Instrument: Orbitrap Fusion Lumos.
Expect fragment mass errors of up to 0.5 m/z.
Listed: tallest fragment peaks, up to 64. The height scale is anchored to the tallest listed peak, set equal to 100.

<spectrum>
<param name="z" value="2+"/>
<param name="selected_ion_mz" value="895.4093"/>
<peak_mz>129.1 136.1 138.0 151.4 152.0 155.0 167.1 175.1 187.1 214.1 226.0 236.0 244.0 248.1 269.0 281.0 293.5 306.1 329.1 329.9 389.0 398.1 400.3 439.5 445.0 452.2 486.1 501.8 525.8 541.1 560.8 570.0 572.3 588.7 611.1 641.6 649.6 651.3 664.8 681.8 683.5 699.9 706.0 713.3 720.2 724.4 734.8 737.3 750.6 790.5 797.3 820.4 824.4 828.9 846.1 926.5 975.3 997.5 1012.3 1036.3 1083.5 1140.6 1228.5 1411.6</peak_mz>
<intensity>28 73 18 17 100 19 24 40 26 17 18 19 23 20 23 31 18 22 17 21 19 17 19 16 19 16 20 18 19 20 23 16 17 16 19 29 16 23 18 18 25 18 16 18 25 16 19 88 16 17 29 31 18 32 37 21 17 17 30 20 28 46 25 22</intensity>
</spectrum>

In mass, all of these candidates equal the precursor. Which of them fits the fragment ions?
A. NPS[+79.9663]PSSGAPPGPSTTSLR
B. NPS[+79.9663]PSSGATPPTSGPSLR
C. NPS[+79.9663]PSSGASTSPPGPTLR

Answer: C
The b and y ions that match come to 7 for A, 6 for B and 10 for C.

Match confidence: highly likely
Peak labels: y7 (737.3), y12 (1140.6), y1 (175.1), precursor-H3PO4++ (846.1), b3-H3PO4 (281.0), y10 (1012.3), y11 (1083.5), y15 (1411.6), b11-NH3 (1036.3), y4 (486.1), y8 (824.4)